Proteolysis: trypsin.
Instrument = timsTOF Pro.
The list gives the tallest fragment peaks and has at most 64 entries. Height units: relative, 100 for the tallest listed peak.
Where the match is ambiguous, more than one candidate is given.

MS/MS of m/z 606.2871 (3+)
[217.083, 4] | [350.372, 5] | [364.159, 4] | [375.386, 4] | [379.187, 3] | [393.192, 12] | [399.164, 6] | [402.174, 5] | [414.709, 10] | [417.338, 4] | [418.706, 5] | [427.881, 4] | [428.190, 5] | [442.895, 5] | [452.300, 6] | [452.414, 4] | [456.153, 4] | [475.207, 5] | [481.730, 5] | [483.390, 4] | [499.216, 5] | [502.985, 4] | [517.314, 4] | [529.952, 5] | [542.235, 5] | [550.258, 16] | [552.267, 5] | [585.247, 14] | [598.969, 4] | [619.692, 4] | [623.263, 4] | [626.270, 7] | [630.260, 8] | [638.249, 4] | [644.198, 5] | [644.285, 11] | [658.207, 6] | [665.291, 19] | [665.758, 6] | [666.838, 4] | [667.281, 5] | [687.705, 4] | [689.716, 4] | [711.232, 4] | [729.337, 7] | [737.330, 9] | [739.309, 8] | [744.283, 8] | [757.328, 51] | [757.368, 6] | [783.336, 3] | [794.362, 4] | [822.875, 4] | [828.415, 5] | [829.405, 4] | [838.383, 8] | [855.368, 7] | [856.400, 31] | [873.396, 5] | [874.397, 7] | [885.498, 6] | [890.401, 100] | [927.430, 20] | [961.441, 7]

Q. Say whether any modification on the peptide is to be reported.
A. The answer is no.

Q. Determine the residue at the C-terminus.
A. Lysine, written K.

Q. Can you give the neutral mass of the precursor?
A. 1815.839 Da, found by subtracting 1.00728 from the m/z and multiplying the difference by 3.

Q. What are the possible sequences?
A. ATMTHTNVAPQDGTMNK [fairly confident]

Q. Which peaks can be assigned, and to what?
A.
int(PQDGT): 499.216
b5: 542.235
y5: 550.258
y6: 665.291
a7: 729.337
b7-H2O: 739.309
b7: 757.328
y14²⁺: 757.368
y15²⁺: 822.875
b8-H2O: 838.383
b8: 856.400
y16²⁺: 873.396
y8: 890.401
b9: 927.430
y9: 961.441

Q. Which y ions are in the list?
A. y5, y6, y8, y9, y14, y15 and y16.

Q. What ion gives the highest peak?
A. The peak at m/z 890.401 belongs to y8, i.e. the last 8 residues (PQDGTMNK), charge 1+.

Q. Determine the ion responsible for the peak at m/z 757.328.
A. It is b7 at m/z 757.328: the first 7 residues (ATMTHTN), charge 1+.

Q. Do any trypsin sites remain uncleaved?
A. The peptide contains none.